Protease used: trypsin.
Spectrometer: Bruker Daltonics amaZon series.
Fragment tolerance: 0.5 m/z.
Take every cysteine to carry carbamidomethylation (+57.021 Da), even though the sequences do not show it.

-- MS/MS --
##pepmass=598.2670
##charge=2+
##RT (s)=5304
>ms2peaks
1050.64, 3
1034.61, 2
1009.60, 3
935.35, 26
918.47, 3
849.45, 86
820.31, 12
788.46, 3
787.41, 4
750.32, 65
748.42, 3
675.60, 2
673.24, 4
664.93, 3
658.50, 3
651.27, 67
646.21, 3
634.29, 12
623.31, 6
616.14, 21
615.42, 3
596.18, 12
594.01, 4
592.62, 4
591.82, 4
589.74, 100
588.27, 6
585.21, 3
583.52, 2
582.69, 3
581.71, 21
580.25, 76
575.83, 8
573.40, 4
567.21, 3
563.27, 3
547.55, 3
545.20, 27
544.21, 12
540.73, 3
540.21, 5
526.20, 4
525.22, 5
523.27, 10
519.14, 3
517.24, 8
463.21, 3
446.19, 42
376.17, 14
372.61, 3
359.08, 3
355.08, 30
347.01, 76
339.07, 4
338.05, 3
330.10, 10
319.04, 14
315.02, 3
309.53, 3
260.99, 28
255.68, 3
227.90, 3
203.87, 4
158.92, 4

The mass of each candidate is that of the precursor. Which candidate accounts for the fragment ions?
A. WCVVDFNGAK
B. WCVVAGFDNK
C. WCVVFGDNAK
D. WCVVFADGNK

B fits best. Matched b and y ions per candidate: 8 for A, 15 for B, 8 for C and 10 for D.

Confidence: 99%
Ions assigned: y2 +NK (260.99), y3 +D (376.17), y4 +F (523.27), y5 +G (580.25), y6 +A (651.27), y7 +V (750.32), y8 +V (849.45), b2 +WC (347.01), b3 +V (446.19), b4 +V (545.20), b5 +A (616.14), b6 +G (673.24), b7 +F (820.31), b8 +D (935.35), y3-NH3 (359.08), y5-NH3 (563.27), y6-NH3 (634.29), a2 (319.04), a4 (517.24), a5 (588.27)